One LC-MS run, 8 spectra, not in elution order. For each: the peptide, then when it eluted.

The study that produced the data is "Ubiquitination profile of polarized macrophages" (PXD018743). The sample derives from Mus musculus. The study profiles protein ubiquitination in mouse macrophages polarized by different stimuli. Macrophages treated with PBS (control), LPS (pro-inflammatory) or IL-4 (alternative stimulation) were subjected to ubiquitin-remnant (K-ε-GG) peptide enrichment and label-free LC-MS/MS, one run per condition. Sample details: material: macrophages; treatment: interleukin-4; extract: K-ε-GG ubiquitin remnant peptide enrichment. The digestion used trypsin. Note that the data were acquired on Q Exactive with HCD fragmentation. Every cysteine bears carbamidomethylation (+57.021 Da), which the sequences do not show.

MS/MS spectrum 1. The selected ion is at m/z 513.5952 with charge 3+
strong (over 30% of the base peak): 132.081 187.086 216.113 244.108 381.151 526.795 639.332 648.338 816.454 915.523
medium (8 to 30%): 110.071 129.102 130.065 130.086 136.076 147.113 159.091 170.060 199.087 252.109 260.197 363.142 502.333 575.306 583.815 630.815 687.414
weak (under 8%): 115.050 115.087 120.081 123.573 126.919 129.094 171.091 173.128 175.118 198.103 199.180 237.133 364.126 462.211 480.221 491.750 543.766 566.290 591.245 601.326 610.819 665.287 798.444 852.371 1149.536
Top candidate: GWENHVEGQK(gg)LK (confidence 99%)
Annotation: 216.113 a2; 244.108 b2; 648.338 y10^2+; 639.332 y10-H2O^2+; 816.454 y6; 915.523 y7; 526.795 y8^2+; 381.151 int ENH; 110.071 imm. H; 129.102 y1-H2O; 687.414 y5; 147.113 y1; 159.091 imm. W; 260.197 y2; 130.086 y1-NH3; 363.142 int ENH-H2O; 583.815 y9^2+; 502.333 y3; 575.306 y9-NH3^2+; 252.109 int NH; 480.221 int ENHV; 798.444 y6-H2O; 237.133 int HV
RT (min): 33.6

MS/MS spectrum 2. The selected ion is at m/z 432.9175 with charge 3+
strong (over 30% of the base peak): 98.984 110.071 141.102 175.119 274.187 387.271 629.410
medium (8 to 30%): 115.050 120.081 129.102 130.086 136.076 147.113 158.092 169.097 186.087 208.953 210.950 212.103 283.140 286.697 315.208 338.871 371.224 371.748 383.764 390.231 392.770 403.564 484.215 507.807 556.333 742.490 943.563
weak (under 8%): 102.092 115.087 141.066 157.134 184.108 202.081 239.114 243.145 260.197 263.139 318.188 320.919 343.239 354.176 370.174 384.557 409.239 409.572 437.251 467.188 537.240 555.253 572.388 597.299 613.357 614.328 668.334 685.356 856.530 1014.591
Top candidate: APNASNLK(gg)IVR (confidence 99%)
Annotation: 387.271 y3; 274.187 y2; 141.102 a2; 629.410 y4; 175.119 y1; 158.092 y1-NH3; 507.807 y8^2+; 283.140 b3; 169.097 b2; 212.103 int PN; 943.563 y7; 186.087 int NA; 484.215 int PNASN; 315.208 y4^2+; 371.748 y5^2+; 742.490 y5; 338.871 y8^3+; 555.253 b6; 597.299 int PNASNL; 668.334 b7; 354.176 b4; 1014.591 y8; 856.530 y6; 202.081 int SN; 613.357 y10^2+; 537.240 b6-H2O; 409.239 y10^3+; 184.108 int PN-CO; 370.174 int PNAS
RT (min): 37.1

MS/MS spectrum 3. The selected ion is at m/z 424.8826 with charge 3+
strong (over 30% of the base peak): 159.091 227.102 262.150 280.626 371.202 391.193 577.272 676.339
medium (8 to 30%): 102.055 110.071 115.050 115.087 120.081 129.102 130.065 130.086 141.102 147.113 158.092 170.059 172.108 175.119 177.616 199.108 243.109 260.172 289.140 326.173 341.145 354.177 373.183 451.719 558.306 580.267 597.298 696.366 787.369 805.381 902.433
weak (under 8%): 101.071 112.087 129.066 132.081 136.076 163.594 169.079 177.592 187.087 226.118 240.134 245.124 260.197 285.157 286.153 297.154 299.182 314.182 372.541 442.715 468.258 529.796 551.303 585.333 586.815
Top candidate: K(gg)QPEVWESR (confidence 99%)
Annotation: 577.272 y4; 159.091 imm. W; 262.150 y2; 391.193 y3; 227.102 int PE; 676.339 y5; 280.626 y4-NH3^2+; 371.202 b2; 597.298 b4; 199.108 int PE-CO; 696.366 b5; 175.119 y1; 902.433 y7; 805.381 y6; 451.719 y7^2+; 102.055 imm. E; 354.177 b2-NH3; 580.267 b4-NH3; 373.183 y3-H2O; 289.140 y4^2+; 326.173 int PEV; 787.369 y6-H2O; 158.092 y1-NH3; 442.715 y7-H2O^2+; 101.071 imm. Q; 177.592 b2-NH3^2+; 245.124 y2-NH3; 286.153 int VW; 226.118 b3-NH3^2+; 468.258 b3; 112.087 imm. R-NH3
RT (min): 33.8

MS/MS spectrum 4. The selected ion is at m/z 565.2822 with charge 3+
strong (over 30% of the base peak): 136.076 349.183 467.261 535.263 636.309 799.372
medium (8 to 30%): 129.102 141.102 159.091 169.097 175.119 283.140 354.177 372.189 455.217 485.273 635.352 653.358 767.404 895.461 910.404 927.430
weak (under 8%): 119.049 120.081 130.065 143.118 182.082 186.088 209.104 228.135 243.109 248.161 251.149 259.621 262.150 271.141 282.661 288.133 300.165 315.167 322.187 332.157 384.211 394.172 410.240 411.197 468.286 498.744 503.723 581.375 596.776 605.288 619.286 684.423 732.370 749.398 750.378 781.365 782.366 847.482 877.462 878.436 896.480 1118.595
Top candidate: EK(gg)LPANQYTWSSR (confidence 99%)
Annotation: 636.309 y5; 136.076 imm. Y; 799.372 y6; 535.263 y4; 467.261 b3-H2O; 349.183 y3; 635.352 b5-H2O; 485.273 b3; 159.091 imm. W; 175.119 y1; 283.140 int PAN; 169.097 int PA; 354.177 b2-H2O; 895.461 b7; 141.102 int PA-CO; 372.189 b2; 927.430 y7; 653.358 b5; 910.404 y7-NH3; 455.217 y7-H2O^2+; 767.404 b6; 781.365 y6-H2O; 259.621 y4-NH3^2+; 877.462 b7-H2O; 411.197 int PANQ; 332.157 y3-NH3; 282.661 b4-H2O^2+; 288.133 int TW; 619.286 y5-NH3; 243.109 int NQ; 750.378 b6-NH3; 596.776 y10-NH3^2+; 262.150 y2; 878.436 b7-NH3; 384.211 b6^2+; 749.398 b6-H2O; 605.288 y10^2+; 186.088 int AN
RT (min): 43.6

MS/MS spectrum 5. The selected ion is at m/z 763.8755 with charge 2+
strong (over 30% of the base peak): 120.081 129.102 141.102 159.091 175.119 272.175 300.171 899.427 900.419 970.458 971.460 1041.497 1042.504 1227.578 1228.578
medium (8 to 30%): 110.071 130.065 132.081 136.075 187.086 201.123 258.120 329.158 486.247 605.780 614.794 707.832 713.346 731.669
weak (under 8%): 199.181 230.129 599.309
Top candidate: LWWAAWNTWHR (confidence 99%)
Annotation: 1228.578 y9 M+1; 159.091 imm. W; 300.171 b2; 1227.578 y9; 1042.504 y8 M+1; 971.460 y7 M+1; 1041.497 y8; 970.458 y7; 272.175 a2; 899.427 y6; 175.119 y1; 110.071 imm. H; 713.346 y5; 486.247 b3; 605.780 y9-NH3^2+; 329.158 int WAA; 599.309 y4
RT (min): 76.7

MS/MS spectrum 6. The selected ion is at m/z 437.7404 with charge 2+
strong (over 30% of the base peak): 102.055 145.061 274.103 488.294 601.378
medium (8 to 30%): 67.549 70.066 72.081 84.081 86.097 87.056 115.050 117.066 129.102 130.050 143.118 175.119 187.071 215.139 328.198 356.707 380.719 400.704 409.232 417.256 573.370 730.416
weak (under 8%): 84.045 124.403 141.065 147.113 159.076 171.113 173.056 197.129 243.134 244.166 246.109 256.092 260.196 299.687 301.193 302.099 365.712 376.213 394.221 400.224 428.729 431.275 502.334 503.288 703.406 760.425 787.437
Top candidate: SGELAK(gg)R (confidence 99%)
Annotation: 488.294 y3; 601.378 y4; 274.103 b3; 145.061 b2; 102.055 imm. E; 175.119 y1; 417.256 y2; 356.707 y5-H2O^2+; 187.071 int GE; 117.066 a2; 86.097 imm. L/I; 730.416 y5; 215.139 int EL-CO; 428.729 precursor-H2O^2+; 400.224 y2-NH3; 365.712 y5^2+; 246.109 a3; 84.045 imm. E-H2O; 301.193 y4^2+; 787.437 y6; 159.076 int GE-CO; 256.092 b3-H2O; 394.221 y6^2+; 243.134 int EL
RT (min): 17.3

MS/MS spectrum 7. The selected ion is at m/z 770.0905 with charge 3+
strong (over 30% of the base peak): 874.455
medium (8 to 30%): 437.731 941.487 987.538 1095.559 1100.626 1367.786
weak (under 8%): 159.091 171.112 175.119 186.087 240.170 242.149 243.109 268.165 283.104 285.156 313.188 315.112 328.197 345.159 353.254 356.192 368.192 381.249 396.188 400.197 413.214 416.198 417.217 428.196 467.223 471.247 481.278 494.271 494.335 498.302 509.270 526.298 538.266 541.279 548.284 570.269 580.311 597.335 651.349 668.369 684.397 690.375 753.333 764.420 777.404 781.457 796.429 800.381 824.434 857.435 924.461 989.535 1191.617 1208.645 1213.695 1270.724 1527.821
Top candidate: LGNAGIAALCPGLLLPSCK(gg)LR (confidence 99%)
Annotation: 874.455 y6; 437.731 y6^2+; 987.538 y7; 1367.786 y11; 1100.626 y8; 1095.559 b12; 941.487 b10; 1208.645 b13; 285.156 b3; 777.404 y5; 268.165 int PGL; 396.188 b5-NH3; 381.249 int PGLL; 684.397 y11^2+; 651.349 b8-NH3; 509.270 b6-NH3; 924.461 b10-NH3; 668.369 b8; 1527.821 y12; 526.298 b6; 494.271 y7^2+; 857.435 y6-NH3; 356.192 b4; 413.214 b5; 781.457 b9; 494.335 int PGLLL; 175.119 y1; 243.109 int GNA; 690.375 y4; 580.311 b7-NH3; 328.197 a4; 315.112 int CPG; 1270.724 y10; 597.335 b7; 428.196 int LCPG; 171.112 b2; 345.159 int ALC; 313.188 int AGIA; 242.149 int AGI; 498.302 a6; 416.198 int AALC; 1191.617 b13-NH3; 186.087 int NA
RT (min): 72.5

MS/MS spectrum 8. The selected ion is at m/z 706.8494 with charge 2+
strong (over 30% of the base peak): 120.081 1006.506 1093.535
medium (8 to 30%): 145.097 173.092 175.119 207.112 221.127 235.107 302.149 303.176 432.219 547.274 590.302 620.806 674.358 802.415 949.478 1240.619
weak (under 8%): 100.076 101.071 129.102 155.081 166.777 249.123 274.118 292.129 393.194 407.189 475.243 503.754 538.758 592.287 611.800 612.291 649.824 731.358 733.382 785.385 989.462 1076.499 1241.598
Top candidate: ATFSGFQK(gg)EQR (confidence 99%)
Annotation: 120.081 imm. F; 1093.535 y8; 1006.506 y7; 802.415 y5; 302.149 b3-H2O; 303.176 y2; 674.358 y4; 547.274 y8^2+; 1240.619 y9; 173.092 b2; 175.119 y1; 432.219 y3; 949.478 y6; 145.097 a2; 620.806 y9^2+; 235.107 int FS; 207.112 int FS-CO; 221.127 int TF-CO; 503.754 y7^2+; 292.129 int FSG; 611.800 y9-H2O^2+; 155.081 b2-H2O; 249.123 int TF; 785.385 y5-NH3; 1076.499 y8-NH3; 407.189 b4; 538.758 y8-NH3^2+; 475.243 y6^2+; 274.118 int FSG-H2O; 101.071 imm. Q; 393.194 y5-NH3^2+; 612.291 y9-NH3^2+
RT (min): 36.5